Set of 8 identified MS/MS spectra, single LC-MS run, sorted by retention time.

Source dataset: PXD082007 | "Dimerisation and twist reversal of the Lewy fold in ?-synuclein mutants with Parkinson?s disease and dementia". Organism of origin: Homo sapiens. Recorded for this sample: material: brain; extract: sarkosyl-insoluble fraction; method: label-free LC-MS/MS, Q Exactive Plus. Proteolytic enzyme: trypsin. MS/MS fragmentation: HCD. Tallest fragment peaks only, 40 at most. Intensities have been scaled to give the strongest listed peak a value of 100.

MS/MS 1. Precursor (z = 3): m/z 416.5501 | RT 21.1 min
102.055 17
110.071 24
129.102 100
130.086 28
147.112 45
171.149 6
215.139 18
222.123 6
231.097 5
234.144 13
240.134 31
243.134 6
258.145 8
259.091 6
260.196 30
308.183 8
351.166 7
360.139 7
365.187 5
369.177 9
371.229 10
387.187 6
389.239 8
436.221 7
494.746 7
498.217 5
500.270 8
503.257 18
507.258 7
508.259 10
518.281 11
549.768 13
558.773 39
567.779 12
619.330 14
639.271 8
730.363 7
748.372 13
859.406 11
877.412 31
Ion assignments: Imm-E at 102.055, y1-H2O+ at 129.102, y1-NH3+ at 130.086, y1+ at 147.112, a2+ at 215.139, internal ET at 231.097, internal EK-H2O at 240.134, b2+ at 243.134, internal EK at 258.145, internal EE at 259.091, y2+ at 260.196, internal EET at 360.139, internal EKE-H2O at 369.177, b3+ at 371.229, internal EKE at 387.187, y3+ at 389.239, y8-NH3++ at 494.746, b4+ at 500.270, y8++ at 503.257, y4+ at 518.281, y9-H2O++ at 558.773, y9++ at 567.779, y5+ at 619.330, b6+ at 730.363, y6+ at 748.372, b7+ at 859.406, y7+ at 877.412
Ranking: {"LEKEETEELK": "very strong, 99%"}
Monoisotopic mass: 1246.6293 Da; Precursor error: -0.6 ppm; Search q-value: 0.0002; Species: Homo sapiens; Stretches of unproven order: none

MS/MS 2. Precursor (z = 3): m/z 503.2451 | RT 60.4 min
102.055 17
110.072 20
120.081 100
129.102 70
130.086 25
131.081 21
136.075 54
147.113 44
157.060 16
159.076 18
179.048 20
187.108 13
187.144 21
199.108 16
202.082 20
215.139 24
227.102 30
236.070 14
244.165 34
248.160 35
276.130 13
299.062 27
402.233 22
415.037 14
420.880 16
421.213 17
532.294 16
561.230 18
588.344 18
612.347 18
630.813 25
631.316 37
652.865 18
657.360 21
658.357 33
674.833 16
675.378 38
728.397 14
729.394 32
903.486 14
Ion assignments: Imm-E at 102.055, y1-H2O+ at 129.102, y1-NH3+ at 130.086, a2+ at 131.081, y1+ at 147.113, b2+ at 159.076, y11+++ at 420.880, y11+++ iso1 at 421.213, y5+ at 588.344, y11++ at 630.813, y11++ iso1 at 631.316, y6-H2O+ at 657.360, y6-NH3+ at 658.357, y6+ at 675.378, y8+ at 903.486
Ranking: {"ASSPEMDISADRVK via the M+2 peak": "strong, 90%"}
Monoisotopic mass: 1504.7192 Da; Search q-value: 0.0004; Species: Homo sapiens; Stretches of unproven order: A1-S2, P4-M6, D7-I8, A10-V13

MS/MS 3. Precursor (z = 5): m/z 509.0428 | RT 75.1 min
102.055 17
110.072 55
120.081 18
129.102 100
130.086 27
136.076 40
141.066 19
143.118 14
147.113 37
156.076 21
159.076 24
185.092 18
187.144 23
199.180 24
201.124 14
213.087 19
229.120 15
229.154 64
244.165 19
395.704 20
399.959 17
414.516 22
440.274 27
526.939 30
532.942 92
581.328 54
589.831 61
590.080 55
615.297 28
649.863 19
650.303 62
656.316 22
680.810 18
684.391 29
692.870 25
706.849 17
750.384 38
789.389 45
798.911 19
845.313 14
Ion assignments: Imm-E at 102.055, Imm-H at 110.072, Imm-F at 120.081, y1-H2O+ at 129.102, y1-NH3+ at 130.086, y1+ at 147.113, y13+++ at 532.942, y5+ at 684.391, y11++ at 692.870, y12++ at 750.384, y13++ at 798.911, b8+ at 845.313
Ranking: {"GDVEEDEAVPDSEQDIKPRFHK via the M+1 peak": "strong, 90%"}
Monoisotopic mass: 2539.1827 Da; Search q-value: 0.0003; Species: Homo sapiens; Stretches of unproven order: G1-A8, S12-K17, P18-H21

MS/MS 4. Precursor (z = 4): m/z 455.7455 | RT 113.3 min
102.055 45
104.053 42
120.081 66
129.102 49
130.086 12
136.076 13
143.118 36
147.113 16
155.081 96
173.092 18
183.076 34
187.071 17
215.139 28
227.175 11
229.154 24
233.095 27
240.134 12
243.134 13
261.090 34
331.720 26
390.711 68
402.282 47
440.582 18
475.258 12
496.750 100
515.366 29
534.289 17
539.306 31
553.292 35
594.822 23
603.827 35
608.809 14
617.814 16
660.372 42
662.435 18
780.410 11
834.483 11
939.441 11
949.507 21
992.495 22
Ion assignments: a1+ at 102.055, Imm-F at 120.081, y1-H2O+ at 129.102, y1-NH3+ at 130.086, y1+ at 147.113, a2+ at 173.092, b2-H2O+ at 183.076, internal EG at 187.071, internal LE-CO at 215.139, internal LL at 227.175, internal LE at 243.134, y5++ at 331.720, y3+ at 402.282, y11+++ at 440.582, y8++ at 475.258, y4+ at 515.366, y9++ at 539.306, y10-H2O++ at 594.822, y10++ at 603.827, y11++ at 660.372, y5+ at 662.435, y7+ at 834.483, y8+ at 949.507
Ranking: {"EAEGLLEKDGDFLVRK via the M+1 peak": "very strong, 99%"}
Monoisotopic mass: 1817.9523 Da; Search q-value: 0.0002; Species: Homo sapiens; Stretches of unproven order: E1-L5, G10-D11, V14-R15

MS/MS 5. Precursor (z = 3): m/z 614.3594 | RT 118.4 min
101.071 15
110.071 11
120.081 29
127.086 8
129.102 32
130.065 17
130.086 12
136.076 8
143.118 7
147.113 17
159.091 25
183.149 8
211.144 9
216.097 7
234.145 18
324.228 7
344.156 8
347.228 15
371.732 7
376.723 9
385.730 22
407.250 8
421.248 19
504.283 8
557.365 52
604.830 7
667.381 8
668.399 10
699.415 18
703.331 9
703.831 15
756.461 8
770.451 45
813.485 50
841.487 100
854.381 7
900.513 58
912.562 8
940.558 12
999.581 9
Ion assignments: Imm-Q at 101.071, a2+ at 129.102, y1-NH3+ at 130.086, y1+ at 147.113, internal PI-CO at 183.149, internal PI at 211.144, internal SGA at 216.097, y2+ at 234.145, internal PIL at 324.228, internal SGAQ at 344.156, y3+ at 347.228, b8-H2O++ at 376.723, b8++ at 385.730, b9++ at 421.248, y5+ at 557.365, y6-NH3+ at 668.399, b7+ at 699.415, y7+ at 756.461, b8+ at 770.451, y8+ at 813.485, b9+ at 841.487, y9+ at 900.513, a10+ at 912.562, b10+ at 940.558, y10+ at 999.581
Ranking: {"GVRTLTAAAVSGAQPILSK via the M+1 peak": "very strong, 99%"}
Monoisotopic mass: 1839.0578 Da; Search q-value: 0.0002; Species: Homo sapiens; Stretches of unproven order: G1-A7, A13-Q14, P15-I16

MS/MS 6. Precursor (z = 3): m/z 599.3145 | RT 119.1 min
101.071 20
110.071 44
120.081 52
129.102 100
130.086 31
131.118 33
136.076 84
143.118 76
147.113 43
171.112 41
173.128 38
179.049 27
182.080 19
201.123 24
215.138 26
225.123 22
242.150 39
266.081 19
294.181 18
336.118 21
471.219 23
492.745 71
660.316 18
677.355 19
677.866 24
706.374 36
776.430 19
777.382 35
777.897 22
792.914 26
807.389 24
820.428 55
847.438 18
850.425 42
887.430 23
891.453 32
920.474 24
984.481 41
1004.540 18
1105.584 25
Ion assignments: Imm-Q at 101.071, y1-H2O+ at 129.102, y1-NH3+ at 130.086, Imm-Y at 136.076, y1+ at 147.113, b2-NH3+ at 225.123, b2+ at 242.150, internal YN(+0.98)G at 336.118, y6+ at 677.355, y7+ at 776.430, y8+ at 891.453, y9+ at 1004.540, y10+ at 1105.584
Ranking: {"IQYN(+0.98)GLTLDVDGRTTK via the M+1 peak": "strong, 90%"}
Monoisotopic mass: 1793.9159 Da; Species: Homo sapiens; Stretches of unproven order: I1-Q2, Y3-L6, D11-T15

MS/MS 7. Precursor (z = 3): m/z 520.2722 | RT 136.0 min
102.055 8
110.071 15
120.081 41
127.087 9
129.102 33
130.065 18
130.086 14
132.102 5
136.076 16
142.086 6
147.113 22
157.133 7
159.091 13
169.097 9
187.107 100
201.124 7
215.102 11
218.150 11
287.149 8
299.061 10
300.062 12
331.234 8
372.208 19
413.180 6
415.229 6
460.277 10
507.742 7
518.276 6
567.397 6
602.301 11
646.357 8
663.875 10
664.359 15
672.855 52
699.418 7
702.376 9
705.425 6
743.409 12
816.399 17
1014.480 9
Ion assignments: Imm-E at 102.055, Imm-F at 120.081, y1-H2O+ at 129.102, y1-NH3+ at 130.086, y1+ at 147.113, Imm-W at 159.091, a2+ at 187.107, y2-NH3+ at 201.124, b2+ at 215.102, y2+ at 218.150, y3+ at 331.234, y6++ at 372.208, internal PWE at 413.180, y4+ at 460.277, b4+ at 518.276, y5+ at 646.357, y11++ at 672.855, y6+ at 743.409, b7+ at 816.399
Ranking: {"DVFRPSNPWELAK": "very strong, 99%"}
Monoisotopic mass: 1557.7940 Da; Precursor error: +0.5 ppm; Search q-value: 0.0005; Species: Homo sapiens; Stretches of unproven order: D1-V2, F3-R4, P5-N7

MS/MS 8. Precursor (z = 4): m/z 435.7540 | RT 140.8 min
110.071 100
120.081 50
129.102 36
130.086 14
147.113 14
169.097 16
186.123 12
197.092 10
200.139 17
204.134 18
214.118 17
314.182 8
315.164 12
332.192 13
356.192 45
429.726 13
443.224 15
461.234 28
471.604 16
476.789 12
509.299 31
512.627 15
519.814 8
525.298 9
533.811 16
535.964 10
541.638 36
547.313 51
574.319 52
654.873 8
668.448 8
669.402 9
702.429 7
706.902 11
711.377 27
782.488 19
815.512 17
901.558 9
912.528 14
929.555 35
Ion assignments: Imm-H at 110.071, Imm-F at 120.081, y1-H2O+ at 129.102, y1-NH3+ at 130.086, y1+ at 147.113, a2+ at 186.123, b2-NH3+ at 197.092, y2+ at 204.134, b2+ at 214.118, y3-H2O+ at 314.182, y3-NH3+ at 315.164, y3+ at 332.192, y6++ at 356.192, y7++ at 429.726, y4-H2O+ at 443.224, y4+ at 461.234, y12+++ at 471.604, y13+++ at 509.299, b13+++ at 512.627, y14+++ at 547.313, y5+ at 574.319, y12++ at 706.902, y6+ at 711.377
Ranking: {"VNLARLTLFHIEQGK via the M+1 peak": "very strong, 99%"}
Monoisotopic mass: 1737.9890 Da; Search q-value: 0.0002; Species: Homo sapiens; Stretches of unproven order: A4-L8